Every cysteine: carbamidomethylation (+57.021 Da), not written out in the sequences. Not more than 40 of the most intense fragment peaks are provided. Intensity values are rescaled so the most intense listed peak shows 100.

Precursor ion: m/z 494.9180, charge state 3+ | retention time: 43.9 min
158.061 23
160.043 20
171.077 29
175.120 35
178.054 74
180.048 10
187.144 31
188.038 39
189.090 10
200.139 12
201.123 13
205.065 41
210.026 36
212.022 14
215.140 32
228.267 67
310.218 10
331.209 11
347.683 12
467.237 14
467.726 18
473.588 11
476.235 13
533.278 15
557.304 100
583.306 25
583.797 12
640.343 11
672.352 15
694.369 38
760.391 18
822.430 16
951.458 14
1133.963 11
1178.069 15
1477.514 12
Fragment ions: 175.120 y(1) +R; 331.209 y(3) +GV; 557.304 y(5) +PE; 694.369 y(6) +H; 347.683 y(6)++; 822.430 y(7) +Q; 951.458 y(8) +E; 476.235 y(8)++; 583.306 y(10)++ +TL; 205.065 b(2) +GM[Oxidation]; 467.237 y(8)-H2O++; 467.726 y(8)-NH3++; 473.588 precursor-CH4SO+++
Candidate peptides:
1) GM[Oxidation]LTLEQHPEGVR 99%
Formula: C62H103N19O21S
Theoretical neutral mass: 1481.7297 Da
Bonds covered: 8 of 12
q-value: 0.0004
Order not fixed by the main ion series: G1-M2, T4-L5, P9-E10, G11-V12

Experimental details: The analysed material came from Temnothorax nylanderi. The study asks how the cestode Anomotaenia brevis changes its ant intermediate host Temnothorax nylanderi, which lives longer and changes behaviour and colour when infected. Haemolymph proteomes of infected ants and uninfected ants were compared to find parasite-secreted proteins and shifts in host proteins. Proteolysis: trypsin. Spectra were recorded on Q Exactive HF using HCD fragmentation.